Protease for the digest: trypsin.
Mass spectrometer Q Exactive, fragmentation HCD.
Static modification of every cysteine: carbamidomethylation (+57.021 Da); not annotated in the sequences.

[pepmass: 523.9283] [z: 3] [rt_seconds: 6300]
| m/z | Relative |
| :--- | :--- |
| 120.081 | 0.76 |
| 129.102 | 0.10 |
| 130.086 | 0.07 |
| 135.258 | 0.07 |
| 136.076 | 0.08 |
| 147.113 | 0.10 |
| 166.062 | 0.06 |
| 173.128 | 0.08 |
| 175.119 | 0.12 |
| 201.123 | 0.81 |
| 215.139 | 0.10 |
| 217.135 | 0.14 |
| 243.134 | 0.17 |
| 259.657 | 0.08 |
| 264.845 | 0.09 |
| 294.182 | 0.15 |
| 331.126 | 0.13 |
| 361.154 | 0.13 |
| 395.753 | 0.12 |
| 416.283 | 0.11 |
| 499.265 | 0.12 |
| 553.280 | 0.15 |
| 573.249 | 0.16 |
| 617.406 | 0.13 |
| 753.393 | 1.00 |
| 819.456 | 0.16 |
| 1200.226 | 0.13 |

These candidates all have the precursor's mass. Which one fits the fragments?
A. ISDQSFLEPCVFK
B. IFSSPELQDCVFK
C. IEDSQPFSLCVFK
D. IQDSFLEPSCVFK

Candidate C. Per candidate, the matched b and y ions number 4 for A, 3 for B, 7 for C and 3 for D.

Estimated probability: 0.99
Peak identities: 120.081 imm(F), 129.102 y1-H2O+, 130.086 y1-NH3+, 147.113 y1+, 173.128 internal SL-CO, 201.123 internal SL, 215.139 a2+, 243.134 b2+, 294.182 y2+, 331.126 internal DSQ, 361.154 internal SLC, 499.265 y8++, 553.280 y4+, 573.249 b5+, 753.393 y6+